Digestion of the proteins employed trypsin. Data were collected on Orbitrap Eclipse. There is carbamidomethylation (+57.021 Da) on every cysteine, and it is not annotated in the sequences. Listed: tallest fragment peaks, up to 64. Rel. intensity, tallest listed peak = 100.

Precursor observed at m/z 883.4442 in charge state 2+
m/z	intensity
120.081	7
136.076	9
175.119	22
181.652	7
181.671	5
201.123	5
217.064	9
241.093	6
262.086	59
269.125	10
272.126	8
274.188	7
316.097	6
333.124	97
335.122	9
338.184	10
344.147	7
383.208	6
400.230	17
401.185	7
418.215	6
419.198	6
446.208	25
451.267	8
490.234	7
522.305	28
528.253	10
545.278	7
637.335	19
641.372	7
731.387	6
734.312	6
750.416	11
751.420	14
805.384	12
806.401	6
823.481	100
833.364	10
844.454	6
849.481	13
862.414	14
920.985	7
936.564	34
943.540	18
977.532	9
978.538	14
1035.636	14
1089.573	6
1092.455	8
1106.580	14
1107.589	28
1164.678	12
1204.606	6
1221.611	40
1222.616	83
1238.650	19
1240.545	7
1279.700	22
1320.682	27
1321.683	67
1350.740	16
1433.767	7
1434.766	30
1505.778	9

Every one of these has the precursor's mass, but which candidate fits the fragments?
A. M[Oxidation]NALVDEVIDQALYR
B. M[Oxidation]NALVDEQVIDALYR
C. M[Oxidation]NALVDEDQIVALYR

B, sequence M[Oxidation]NALVDEQVIDALYR.

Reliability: 99%
Explained peaks:
- immonium Y, 136.076
- y1, 175.119
- b2, 262.086
- b3-CH4SO, 269.125
- b3-NH3, 316.097
- b3, 333.124
- y2, 338.184
- internal VDE, 344.147
- a4, 418.215
- b4, 446.208
- y3, 451.267
- y4, 522.305
- b5-NH3, 528.253
- b5, 545.278
- y5, 637.335
- y6, 750.416
- y7, 849.481
- y9, 1106.580
- y10, 1221.611
- y11, 1320.682
- y12, 1433.767